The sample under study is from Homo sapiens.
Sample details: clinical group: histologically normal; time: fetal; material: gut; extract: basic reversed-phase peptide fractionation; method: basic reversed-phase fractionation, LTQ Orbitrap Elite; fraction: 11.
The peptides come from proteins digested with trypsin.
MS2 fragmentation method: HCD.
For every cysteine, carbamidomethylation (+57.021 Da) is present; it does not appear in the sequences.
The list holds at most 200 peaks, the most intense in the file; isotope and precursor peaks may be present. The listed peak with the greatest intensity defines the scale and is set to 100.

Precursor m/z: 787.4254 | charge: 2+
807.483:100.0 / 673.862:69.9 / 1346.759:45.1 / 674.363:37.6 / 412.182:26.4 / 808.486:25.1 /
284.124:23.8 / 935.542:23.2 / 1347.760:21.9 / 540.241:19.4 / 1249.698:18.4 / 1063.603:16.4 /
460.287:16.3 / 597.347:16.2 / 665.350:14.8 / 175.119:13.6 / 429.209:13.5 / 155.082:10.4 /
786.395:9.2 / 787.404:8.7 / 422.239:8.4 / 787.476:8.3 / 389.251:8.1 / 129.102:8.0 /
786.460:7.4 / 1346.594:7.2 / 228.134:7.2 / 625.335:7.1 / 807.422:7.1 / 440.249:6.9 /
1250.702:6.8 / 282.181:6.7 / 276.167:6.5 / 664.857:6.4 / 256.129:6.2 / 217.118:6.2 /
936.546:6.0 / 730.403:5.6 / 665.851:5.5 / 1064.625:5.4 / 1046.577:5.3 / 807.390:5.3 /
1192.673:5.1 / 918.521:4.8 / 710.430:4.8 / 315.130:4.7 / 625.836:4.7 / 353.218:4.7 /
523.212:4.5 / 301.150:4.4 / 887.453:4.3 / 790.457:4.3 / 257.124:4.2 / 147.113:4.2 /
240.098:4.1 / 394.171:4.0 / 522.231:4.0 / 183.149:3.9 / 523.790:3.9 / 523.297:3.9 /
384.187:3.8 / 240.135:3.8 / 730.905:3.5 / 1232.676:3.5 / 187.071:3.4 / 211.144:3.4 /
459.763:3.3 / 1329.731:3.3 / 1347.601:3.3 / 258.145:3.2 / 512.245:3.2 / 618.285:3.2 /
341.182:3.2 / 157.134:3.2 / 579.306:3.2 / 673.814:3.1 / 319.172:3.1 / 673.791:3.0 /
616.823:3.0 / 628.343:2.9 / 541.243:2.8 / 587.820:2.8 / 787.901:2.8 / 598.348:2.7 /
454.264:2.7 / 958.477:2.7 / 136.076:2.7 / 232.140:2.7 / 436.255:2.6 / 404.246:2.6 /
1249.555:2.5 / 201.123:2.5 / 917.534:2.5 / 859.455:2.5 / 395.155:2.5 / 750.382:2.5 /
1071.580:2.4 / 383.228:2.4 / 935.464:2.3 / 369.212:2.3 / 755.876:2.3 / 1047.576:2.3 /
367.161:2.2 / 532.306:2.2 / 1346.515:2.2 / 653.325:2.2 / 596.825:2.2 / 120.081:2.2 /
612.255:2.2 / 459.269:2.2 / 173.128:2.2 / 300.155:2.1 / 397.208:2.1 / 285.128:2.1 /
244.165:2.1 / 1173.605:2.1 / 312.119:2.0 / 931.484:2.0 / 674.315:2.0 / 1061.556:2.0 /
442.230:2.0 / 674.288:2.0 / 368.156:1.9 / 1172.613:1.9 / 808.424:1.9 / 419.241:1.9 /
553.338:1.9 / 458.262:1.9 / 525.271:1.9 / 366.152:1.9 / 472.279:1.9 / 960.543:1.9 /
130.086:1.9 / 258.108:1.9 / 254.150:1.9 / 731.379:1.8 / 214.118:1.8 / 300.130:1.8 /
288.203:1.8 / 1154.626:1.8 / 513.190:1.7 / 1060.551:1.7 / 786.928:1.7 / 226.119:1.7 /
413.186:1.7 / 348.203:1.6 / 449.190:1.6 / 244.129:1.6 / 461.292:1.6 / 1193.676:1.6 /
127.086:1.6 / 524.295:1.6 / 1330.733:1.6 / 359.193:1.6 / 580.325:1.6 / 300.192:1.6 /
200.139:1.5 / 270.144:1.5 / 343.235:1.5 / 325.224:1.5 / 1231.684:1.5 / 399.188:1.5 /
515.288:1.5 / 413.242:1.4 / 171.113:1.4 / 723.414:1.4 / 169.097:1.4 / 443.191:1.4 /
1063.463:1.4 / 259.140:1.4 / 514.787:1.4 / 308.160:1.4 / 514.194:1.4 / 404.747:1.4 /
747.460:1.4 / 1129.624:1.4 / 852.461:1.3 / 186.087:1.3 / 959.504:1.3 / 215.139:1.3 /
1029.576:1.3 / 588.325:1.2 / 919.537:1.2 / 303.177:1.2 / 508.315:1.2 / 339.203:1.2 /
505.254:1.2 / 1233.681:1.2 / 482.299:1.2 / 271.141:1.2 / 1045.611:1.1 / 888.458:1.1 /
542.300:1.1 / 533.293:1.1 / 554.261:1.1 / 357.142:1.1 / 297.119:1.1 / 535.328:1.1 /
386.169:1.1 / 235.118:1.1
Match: [Carbamyl]-ALPGEQQPLHALTR
How sure: secure, 99%
Share of listed intensity explained: 57%
Source protein: Insulin-like growth factor-binding protein 1 (IGFBP1, P08833)
Matched peaks: 127.09 = int PG-28, 155.08 = int PG, 175.12 = y1, 183.15 = int LP-28, 187.07 = int GE, 200.14 = a2, 211.14 = int LP, 215.14 = int LT, 226.12 = int QP, 228.13 = b2, 240.10 = int EQ-18, 257.12 = int QQ, 258.11 = int EQ, 259.14 = y2-17, 276.17 = y2, 284.12 = int PGE, 285.13 = int PGE+i, 297.12 = int GEQ-18, 315.13 = int GEQ, 339.20 = int QPL, 348.20 = int PLH, 368.16 = int EQQ-18, 386.17 = int EQQ, 389.25 = y3, 397.21 = int LPGE, 404.25 = y7^2, 404.75 = y7^2+i, 412.18 = int PGEQ, 413.19 = int PGEQ+i, 419.24 = int PLHA, 443.19 = int GEQQ, 459.27 = y8-18^2, 459.76 = y8-17^2, 460.29 = y4, 461.29 = y4+i, 523.30 = y9-18^2, 523.79 = y9-17^2, 524.30 = y9-17^2+i, 532.31 = y9^2, 540.24 = int PGEQQ, 541.24 = int PGEQQ+i, 580.33 = y5-17, 587.82 = y10-18^2, 588.33 = y10-18^2+i, 596.83 = y10^2, 597.35 = y5, 598.35 = y5+i, 616.82 = y11-17^2, 625.34 = y11^2, 625.84 = y11^2+i, 664.86 = y12-18^2, 665.35 = y12-17^2, 665.85 = y12-17^2+i, 673.86 = y12^2, 674.36 = y12^2+i, 710.43 = y6, 730.40 = y13^2, 730.91 = y13^2+i, 790.46 = y7-17, 807.48 = y7, 808.49 = y7+i, 917.53 = y8-18, 918.52 = y8-17, 935.54 = y8, 936.55 = y8+i, 1046.58 = y9-17, 1047.58 = y9-17+i, 1063.60 = y9